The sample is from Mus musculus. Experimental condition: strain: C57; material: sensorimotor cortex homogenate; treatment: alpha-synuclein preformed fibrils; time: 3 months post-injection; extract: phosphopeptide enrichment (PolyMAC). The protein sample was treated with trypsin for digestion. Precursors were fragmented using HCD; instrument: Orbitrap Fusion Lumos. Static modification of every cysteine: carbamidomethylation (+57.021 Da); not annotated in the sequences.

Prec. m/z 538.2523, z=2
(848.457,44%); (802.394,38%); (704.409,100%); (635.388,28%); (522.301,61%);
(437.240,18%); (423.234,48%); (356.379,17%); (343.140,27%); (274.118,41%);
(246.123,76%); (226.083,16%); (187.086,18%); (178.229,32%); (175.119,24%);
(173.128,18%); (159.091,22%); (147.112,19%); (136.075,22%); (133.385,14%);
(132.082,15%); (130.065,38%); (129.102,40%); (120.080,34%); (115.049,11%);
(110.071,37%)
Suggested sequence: SWS(ph)LVTFR (confident)
Modifications: phosphorylation on S3 | Chemical formula: C47H71N12O15P | Monoisotopic mass: 1074.4899 Da | Precursor mass error: +0.1 ppm | Intensity explained: 54% | From protein: Plectin (Plec, Q9QXS1) | Residues: 1053-1060
Ions assigned:
ion	m/z
y6-H3PO4+	704.409
a2+	246.123
y4+	522.301
y3+	423.234
b2+	274.118
immonium F	120.080
y5+	635.388
b3-H3PO4+	343.140
y1+	175.119
immonium W	159.091